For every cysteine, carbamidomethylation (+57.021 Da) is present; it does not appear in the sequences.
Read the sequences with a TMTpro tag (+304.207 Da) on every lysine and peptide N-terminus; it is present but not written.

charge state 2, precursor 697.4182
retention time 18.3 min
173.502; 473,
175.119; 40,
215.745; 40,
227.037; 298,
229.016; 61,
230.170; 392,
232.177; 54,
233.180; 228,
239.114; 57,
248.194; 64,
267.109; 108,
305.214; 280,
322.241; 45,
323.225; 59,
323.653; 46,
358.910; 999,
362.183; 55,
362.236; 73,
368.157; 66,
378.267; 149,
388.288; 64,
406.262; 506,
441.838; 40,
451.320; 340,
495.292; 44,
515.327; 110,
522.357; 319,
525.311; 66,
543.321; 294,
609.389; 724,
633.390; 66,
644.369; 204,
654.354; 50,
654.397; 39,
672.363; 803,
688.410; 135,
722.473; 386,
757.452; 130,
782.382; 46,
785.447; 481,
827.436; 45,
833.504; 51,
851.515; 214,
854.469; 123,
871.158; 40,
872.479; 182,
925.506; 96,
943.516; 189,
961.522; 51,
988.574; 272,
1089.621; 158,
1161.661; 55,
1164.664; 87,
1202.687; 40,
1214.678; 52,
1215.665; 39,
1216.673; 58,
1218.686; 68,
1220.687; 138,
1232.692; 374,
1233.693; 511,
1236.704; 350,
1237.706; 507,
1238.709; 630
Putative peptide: THEISAK [almost certain]
Modifications: only the fixed ones; Chemical formula: C49[13C]14H106N12[15N]4O18; Mass error: -0.3 ppm; Explained intensity: 49%; Bonds covered: 6 of 6; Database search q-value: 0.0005; Precursor neutral mass: 1392.822 Da
Fragment ions:
672.363 b3
609.389 y3
406.262 b1
785.447 b4
722.473 y4
451.320 y1
522.357 y2
543.321 b2
305.214 tag ion
988.574 y6
851.515 y5
644.369 a3
943.516 b6
872.479 b5
378.267 a1
688.410 parent-H2O^2+
757.452 a4
854.469 b5-H2O
515.327 a2
267.109 internal HE
925.506 b6-H2O
525.311 b2-H2O
239.114 internal HE-CO
833.504 y5-H2O
654.354 b3-H2O

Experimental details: Taxon: Rattus norvegicus. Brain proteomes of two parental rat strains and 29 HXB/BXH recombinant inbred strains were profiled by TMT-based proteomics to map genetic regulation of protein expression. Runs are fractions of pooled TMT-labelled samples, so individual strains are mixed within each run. Experimental condition: material: whole brain. Proteins were proteolysed with trypsin. Which instrument and fragmentation? Orbitrap Fusion and HCD.